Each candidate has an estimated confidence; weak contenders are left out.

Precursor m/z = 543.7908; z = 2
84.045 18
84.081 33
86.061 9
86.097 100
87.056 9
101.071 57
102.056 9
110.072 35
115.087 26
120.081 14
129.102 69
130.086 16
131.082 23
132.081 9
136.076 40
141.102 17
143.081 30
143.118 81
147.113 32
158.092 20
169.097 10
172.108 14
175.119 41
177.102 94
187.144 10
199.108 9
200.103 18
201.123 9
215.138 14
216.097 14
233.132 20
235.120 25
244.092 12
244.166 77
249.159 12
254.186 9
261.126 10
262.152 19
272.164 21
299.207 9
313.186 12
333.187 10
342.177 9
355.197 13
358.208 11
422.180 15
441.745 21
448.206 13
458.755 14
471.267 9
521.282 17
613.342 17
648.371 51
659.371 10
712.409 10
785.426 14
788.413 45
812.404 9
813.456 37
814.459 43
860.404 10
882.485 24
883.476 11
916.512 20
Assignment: [+57.0215]-FPHPIYQK, 70%
Precursor neutral mass: 1085.567 Da
Fragment ions: imm Q-NH3 84.045 | imm K-NH3 84.081 | imm L/I 86.097 | imm Q 101.071 | imm H 110.072 | imm F 120.081 | y1-H2O 129.102 | y1-NH3 130.086 | imm Y 136.076 | y1 147.113 | a1 177.102 | y7(2+) 441.745 | y5 648.371 | y6 785.426 | b6 812.404 | y7 882.485

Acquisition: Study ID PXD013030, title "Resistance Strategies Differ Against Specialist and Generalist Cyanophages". Conditions of this sample: organism: Synechococcus; treatment: cyanophage infection. Cleaved with trypsin. The fragmentation method was HCD, and the measurements were made on Q Exactive.